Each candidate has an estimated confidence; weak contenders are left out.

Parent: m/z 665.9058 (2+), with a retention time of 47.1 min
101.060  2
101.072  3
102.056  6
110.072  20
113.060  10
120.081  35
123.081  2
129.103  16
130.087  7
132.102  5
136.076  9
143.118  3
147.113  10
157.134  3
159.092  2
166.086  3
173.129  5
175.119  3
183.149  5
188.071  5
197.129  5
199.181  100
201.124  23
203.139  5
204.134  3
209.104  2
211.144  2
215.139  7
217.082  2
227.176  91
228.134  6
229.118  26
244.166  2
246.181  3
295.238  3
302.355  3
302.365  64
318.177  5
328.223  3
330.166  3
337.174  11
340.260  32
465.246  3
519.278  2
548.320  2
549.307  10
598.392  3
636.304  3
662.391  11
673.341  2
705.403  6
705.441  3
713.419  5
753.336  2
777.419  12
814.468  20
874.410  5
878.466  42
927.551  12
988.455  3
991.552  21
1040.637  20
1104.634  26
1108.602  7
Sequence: LILITDLGM(ox)VVK
Assignment confidence: 0.99
Next best: none in contention
PTMs: oxidation on M9
Elemental formula: C61H111N13O17S
Monoisotopic mass: 1329.7942 Da
Precursor error: +2.2 ppm
Matched intensity: 66%
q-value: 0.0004
Residues whose order the peaks leave open: G8-V10
Explained peaks:
101.060  2 ?
101.072  3 ?
102.056  6 ?
110.072  20 ?
113.060  10 ?
120.081  35 ?
123.081  2 ?
129.103  16 y1-H2O+
130.087  7 y1-NH3+
132.102  5 ?
136.076  9 ?
143.118  3 ?
147.113  10 y1+
157.134  3 ?
159.092  2 ?
166.086  3 ?
173.129  5 ?
175.119  3 ?
183.149  5 ?
188.071  5 ?
197.129  5 internal IT-H2O
199.181  100 a2+
201.124  23 internal DL-CO
203.139  5 ?
204.134  3 ?
209.104  2 ?
211.144  2 ?
215.139  7 internal IT
217.082  2 internal TD
227.176  91 b2+
228.134  6 ?
229.118  26 internal DL
244.166  2 ?
246.181  3 y2+
295.238  3 ?
302.355  3 ?
302.365  64 ?
318.177  5 ?
328.223  3 y3-NH3+
330.166  3 internal ITD
337.174  11 ?
340.260  32 b3+
465.246  3 ?
519.278  2 ?
548.320  2 ?
549.307  10 y5+
598.392  3 y6-CH4SO+
636.304  3 ?
662.391  11 y6+
673.341  2 ?
705.403  6 ?
705.441  3 ?
713.419  5 y7-CH4SO+
753.336  2 ?
777.419  12 y7+
814.468  20 y8-CH4SO+
874.410  5 ?
878.466  42 y8+
927.551  12 y9-CH4SO+
988.455  3 ?
991.552  21 y9+
1040.637  20 y10-CH4SO+
1104.634  26 y10+
1108.602  7 ?

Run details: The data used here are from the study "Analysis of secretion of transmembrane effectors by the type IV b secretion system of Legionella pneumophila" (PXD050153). The sample was obtained from Legionella pneumophila. Peptides were produced with trypsin as the protease. Which instrument and fragmentation? Q Exactive and HCD.